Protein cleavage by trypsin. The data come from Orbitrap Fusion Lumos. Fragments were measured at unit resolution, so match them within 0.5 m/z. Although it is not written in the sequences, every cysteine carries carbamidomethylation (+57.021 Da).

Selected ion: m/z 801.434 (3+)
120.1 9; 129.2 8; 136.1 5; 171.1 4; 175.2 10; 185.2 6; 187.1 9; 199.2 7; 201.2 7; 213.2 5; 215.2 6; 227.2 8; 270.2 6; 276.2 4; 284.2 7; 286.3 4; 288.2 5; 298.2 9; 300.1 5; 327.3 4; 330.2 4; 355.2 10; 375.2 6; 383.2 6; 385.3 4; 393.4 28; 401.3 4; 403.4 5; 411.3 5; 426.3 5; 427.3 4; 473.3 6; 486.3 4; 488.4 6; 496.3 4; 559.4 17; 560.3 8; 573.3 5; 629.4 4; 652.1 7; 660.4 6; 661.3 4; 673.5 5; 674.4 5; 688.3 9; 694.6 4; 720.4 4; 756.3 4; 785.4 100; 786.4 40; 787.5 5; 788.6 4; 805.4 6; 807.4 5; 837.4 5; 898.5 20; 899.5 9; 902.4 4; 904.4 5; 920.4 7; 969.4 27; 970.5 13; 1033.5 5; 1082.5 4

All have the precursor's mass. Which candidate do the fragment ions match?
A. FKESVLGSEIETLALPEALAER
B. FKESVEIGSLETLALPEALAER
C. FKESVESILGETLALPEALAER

C, sequence FKESVESILGETLALPEALAER. Matched b and y ions stand at 12 for A, 13 for B and 16 for C.

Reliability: 99%
Matched peaks:
m/z 120.1: F immonium
m/z 175.2: y1
m/z 276.2: b2
m/z 375.2: y3
m/z 393.4: y7(2+)
m/z 488.4: y4
m/z 559.4: y5
m/z 560.3: y5 13C
m/z 573.3: b5-18
m/z 688.3: y6
m/z 720.4: b6
m/z 785.4: y7
m/z 786.4: y7 13C
m/z 807.4: b7
m/z 898.5: y8
m/z 899.5: y8 13C
m/z 902.4: b8-18
m/z 920.4: b8
m/z 969.4: y9
m/z 970.5: y9 13C
m/z 1033.5: b9
m/z 1082.5: y10